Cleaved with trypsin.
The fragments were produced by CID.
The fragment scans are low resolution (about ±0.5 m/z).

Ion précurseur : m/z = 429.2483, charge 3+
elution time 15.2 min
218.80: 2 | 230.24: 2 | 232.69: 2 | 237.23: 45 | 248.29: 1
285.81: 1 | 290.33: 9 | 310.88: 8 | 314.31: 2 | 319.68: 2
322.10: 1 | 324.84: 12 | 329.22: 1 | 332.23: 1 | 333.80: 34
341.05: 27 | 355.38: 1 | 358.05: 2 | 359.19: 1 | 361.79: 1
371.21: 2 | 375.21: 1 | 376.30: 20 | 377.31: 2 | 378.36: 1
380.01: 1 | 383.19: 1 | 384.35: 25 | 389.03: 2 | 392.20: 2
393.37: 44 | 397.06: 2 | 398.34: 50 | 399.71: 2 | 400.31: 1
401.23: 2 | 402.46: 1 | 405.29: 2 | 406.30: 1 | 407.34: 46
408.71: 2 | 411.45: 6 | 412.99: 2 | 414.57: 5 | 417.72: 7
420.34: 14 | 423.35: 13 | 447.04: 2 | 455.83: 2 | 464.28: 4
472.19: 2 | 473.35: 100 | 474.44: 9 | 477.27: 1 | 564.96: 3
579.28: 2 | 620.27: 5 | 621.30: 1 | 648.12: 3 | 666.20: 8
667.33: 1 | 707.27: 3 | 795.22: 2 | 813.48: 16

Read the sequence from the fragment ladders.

The precursor at m/z 429.2483 with charge 3+ has a neutral mass of 1284.723 Da.

y series | from C-terminus | start H2O + H+ (19.018):
y1 376.30: +357.28 = K(+229.16)
y2 473.35: +97.05 = P
y3 620.27: +146.92 = F
y4 707.27: +87.00 = S
Mass difference, last y ion to MH+: 578.46 = possibly W + Y, after taking off the terminal +229.16

b series | from N-terminus | start H+ (1.007):
b2 464.28: +463.27 = possibly A + Y, or F + S, or H + P, or M(+15.99) + S, after taking off the terminal +229.16
b3 579.28: +115.00 = D
b4 666.20: +86.92 = S
b5 813.48: +147.28 = F
Last b ion to whole peptide (MH+, less water): 454.24 = possibly K(+229.16) + P

Putting the steps together: <463.27>DSFPK[TMT6plex]. This is not a full sequence.

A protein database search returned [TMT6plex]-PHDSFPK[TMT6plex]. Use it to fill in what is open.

463.27: [TMT6plex]-PH, 463.275 by calculation
Whole peptide: calculated 1284.723 Da, measured 1284.723.

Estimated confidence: 0.95
Annotation:
- 473.35: y2
- 398.34: b5-H2O++
- 407.34: b5++
- 237.23: y2++
- 333.80: b4++
- 376.30: y1
- 813.48: b5
- 423.35: precursor-H2O+++
- 324.84: b4-H2O++
- 290.33: b3++
- 474.44: y2 M+1
- 310.88: y3++
- 666.20: b4
- 620.27: y3
- 464.28: b2
- 707.27: y4
- 455.83: b6++
- 579.28: b3
- 377.31: y1 M+1
- 667.33: b4 M+1
- 621.30: y3 M+1